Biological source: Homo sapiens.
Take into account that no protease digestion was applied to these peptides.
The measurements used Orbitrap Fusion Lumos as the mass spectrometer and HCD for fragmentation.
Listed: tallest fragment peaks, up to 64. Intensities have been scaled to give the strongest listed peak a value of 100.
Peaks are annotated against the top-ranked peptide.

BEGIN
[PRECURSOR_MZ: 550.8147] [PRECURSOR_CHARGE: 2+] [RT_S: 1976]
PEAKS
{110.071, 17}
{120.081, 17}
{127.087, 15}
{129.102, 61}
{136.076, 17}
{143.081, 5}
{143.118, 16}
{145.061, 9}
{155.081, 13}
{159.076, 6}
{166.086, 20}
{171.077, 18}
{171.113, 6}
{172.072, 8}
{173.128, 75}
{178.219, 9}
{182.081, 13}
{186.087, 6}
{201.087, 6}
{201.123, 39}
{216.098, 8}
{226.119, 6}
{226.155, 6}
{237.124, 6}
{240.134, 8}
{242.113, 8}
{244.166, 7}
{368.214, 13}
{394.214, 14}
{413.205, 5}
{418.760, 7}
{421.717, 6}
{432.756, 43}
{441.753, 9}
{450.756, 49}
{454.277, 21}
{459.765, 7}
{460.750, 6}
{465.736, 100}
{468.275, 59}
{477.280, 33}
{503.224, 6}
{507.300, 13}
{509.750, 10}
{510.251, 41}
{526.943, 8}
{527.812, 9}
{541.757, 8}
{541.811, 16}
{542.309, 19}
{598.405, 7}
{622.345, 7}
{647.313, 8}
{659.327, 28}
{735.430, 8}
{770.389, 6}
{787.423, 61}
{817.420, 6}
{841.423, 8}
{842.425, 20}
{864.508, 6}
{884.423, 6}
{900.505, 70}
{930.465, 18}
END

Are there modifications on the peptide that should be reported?
No, there is none to report.

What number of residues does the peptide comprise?
It contains 9 residues.

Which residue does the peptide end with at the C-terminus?
That is phenylalanine (F).

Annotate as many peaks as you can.
a2	173.128
y7	900.505
y6	787.423
b8 2+	468.275
y7 2+	450.756
b7 2+	432.756
b2	201.123
y5	659.327
y1	166.086
precursor-H2O 2+ M+1	542.309
immonium H	110.071
immonium F	120.081
precursor-H2O 2+	541.811
y6 2+	394.214
y8 2+	507.300
y7-H2O 2+	441.753
b5	598.405
b8-NH3 2+	459.765
y6-NH3	770.389
y2	237.124
int(EA)	201.087
y4	503.224
b7	864.508

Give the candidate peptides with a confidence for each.
1. SLIKRHEAF: 99%

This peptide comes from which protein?
Spectrin beta chain, non-erythrocytic 2 (SPTBN2, O15020), residues 2050 to 2058.

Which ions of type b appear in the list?
b2, b5, b7 and b8.